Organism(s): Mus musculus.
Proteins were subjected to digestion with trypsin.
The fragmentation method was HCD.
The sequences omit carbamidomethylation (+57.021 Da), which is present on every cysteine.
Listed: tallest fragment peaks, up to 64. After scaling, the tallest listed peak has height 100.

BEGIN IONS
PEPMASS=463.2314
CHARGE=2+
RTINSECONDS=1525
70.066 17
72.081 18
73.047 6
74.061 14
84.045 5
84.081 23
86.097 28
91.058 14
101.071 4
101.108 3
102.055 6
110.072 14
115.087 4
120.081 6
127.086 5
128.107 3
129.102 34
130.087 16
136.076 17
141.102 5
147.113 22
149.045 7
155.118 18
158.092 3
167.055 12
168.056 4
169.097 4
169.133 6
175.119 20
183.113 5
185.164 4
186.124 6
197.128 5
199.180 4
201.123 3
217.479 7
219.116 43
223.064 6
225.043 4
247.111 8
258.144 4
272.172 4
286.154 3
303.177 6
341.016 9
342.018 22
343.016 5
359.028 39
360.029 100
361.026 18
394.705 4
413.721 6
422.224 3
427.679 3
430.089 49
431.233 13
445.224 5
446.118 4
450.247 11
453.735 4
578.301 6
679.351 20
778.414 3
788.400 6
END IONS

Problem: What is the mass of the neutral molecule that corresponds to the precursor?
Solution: Multiplying (m/z − 1.00728) by 2 gives a neutral mass of 924.448 Da.

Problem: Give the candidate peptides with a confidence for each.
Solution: M(ox)VTQFQR - secure, 99%

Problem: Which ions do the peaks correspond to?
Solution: 72.08 [imm. V], 74.06 [imm. T], 84.05 [imm. Q-NH3], 101.07 [imm. Q], 120.08 [imm. F], 158.09 [y1-NH3], 175.12 [y1], 183.11 [b2-CH4SO], 219.12 [a2], 247.11 [b2], 286.15 [y2-NH3], 303.18 [y2], 431.23 [precursor-CH4SO^2], 450.25 [y3], 578.30 [y4], 679.35 [y5], 778.41 [y6]